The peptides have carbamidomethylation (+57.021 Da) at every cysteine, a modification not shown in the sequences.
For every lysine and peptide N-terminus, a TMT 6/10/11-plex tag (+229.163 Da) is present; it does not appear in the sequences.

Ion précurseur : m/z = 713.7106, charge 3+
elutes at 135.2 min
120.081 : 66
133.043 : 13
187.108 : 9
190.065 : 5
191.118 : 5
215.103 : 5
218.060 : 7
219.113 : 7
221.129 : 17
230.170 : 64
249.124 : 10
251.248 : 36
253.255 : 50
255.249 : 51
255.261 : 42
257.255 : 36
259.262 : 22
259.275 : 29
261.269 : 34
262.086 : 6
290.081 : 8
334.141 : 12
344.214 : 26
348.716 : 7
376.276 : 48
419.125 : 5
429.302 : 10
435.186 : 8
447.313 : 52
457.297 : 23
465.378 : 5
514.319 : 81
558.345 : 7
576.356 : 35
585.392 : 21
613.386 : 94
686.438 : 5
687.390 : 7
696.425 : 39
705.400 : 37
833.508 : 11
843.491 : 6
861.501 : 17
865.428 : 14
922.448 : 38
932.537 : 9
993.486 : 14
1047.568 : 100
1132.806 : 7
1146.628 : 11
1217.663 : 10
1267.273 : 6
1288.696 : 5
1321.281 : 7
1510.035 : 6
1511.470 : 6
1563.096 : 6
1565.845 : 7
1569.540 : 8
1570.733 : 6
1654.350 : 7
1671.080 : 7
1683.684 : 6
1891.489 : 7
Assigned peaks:
y1: 376.276
y2: 447.313
y3: 576.356
y4: 705.400
y5: 865.428
y6: 922.448
y7: 993.486
b1: 344.214
b2: 457.297
b3: 514.319
b4: 613.386
b6: 861.501
b7: 932.537
b8: 1047.568
b9: 1146.628
b10: 1217.663
y3-H2O: 558.345
y4-H2O: 687.390
b5-H2O: 696.425
b6-H2O: 843.491
a2: 429.302
a4: 585.392
a6: 833.508
internal DV-CO: 187.108
internal GC-CO: 190.065
internal FA-CO: 191.118
internal DV: 215.103
internal GC: 218.060
internal FA: 219.113
internal TF-CO: 221.129
internal TF: 249.124
internal CE-CO: 262.086
internal CE: 290.081
internal FAD: 334.141
internal CEE: 419.125
internal TFAD: 435.186
imm F: 120.081
imm C(cam): 133.043
tag ion: 230.170
Hits:
1. NIGVTFADVAGCEEAK (near certain, 99%)
PTMs: only the fixed ones
Chemical formula: C87[13C]8H153N21[15N]2O30S
Calculated mass: 2138.1084 Da
Explained intensity: 70%
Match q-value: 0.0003
Source protein: AFG3 family protein (MGAL_10B040840, A0A8B6DJM9)
Taxon: Mytilus galloprovincialis
Neutral mass: 2138.110 Da

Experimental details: The sample is from Mytilus galloprovincialis. Conditions of this sample: material: oocytes; multiplexed conditions: seawater control, DMSO 1.5 M, ethylene glycol 1.5 M, each cryoprotectant with flash freezing or monitored slow freezing; fraction: 4. Proteins were cut into peptides with trypsin. The instrument in this experiment was LTQ Orbitrap Elite.